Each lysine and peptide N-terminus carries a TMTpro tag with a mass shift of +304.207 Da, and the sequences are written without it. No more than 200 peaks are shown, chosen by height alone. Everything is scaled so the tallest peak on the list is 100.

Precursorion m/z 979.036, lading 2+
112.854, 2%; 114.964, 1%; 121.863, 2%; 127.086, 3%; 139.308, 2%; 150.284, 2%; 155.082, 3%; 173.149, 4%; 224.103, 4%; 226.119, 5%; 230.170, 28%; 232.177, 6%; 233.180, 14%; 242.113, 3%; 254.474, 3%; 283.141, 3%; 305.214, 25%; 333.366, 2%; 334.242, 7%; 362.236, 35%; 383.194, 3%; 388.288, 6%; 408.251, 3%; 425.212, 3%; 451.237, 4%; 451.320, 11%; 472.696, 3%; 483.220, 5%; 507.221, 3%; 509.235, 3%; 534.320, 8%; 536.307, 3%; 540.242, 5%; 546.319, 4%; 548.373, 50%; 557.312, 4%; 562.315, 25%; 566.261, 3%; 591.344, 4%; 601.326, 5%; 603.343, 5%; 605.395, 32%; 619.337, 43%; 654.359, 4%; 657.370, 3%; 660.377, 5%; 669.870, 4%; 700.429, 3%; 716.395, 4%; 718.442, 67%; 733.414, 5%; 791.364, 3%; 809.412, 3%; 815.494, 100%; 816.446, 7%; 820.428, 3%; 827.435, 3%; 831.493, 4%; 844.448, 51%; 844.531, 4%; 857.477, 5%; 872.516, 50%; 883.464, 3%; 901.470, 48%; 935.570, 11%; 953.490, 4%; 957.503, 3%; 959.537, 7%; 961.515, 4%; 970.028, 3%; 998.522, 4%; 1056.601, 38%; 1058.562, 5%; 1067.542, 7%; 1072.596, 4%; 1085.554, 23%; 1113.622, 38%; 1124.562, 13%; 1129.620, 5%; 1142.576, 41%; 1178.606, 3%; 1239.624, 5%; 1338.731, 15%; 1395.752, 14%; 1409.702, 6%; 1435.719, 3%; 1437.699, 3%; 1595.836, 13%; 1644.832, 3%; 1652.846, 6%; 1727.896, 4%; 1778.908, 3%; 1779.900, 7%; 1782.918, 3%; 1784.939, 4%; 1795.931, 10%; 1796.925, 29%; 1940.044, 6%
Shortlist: {"GP(+15.99)SGPQGPSGPP(+15.99)GPK": "75%", "none of these": "25%"}
Measured neutral mass: 1956.057 Da
Fragment annotation:
451.320 y1
548.373 y2
605.395 y3
718.442 y4
815.494 y5
872.516 y6
1056.601 y8
1113.622 y9
557.312 y9++
1338.731 y11
669.870 y11++
1395.752 y12
1595.836 y14
362.236 b1
562.315 b3
619.337 b4
716.395 b5
844.448 b6
901.470 b7
998.522 b8
1085.554 b9
1142.576 b10
1239.624 b11
1409.702 b13
700.429 y4-H2O
601.326 b4-H2O
883.464 b7-H2O
1067.542 b9-H2O
1124.562 b10-H2O
334.242 a1
534.320 a3
591.344 a4
970.028 prec-H2O++
127.086 int GP-CO
155.082 int GP
224.103 int SGP-H2O
226.119 int PQ
242.113 int SGP
283.141 int GPQ
483.220 int P(+15.99)SGPQ
509.235 int PSGPP(+15.99)G
540.242 int P(+15.99)SGPQG
305.214 tag ion

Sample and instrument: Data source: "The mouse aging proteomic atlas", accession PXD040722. Organism of origin: Mus musculus. Conditions of this sample: strain: C57BL/6J; genotype: wild type; mixed in run: ages 6, 15, 24 and 30 months. The protease here was trypsin. Instrument = Orbitrap Fusion Lumos.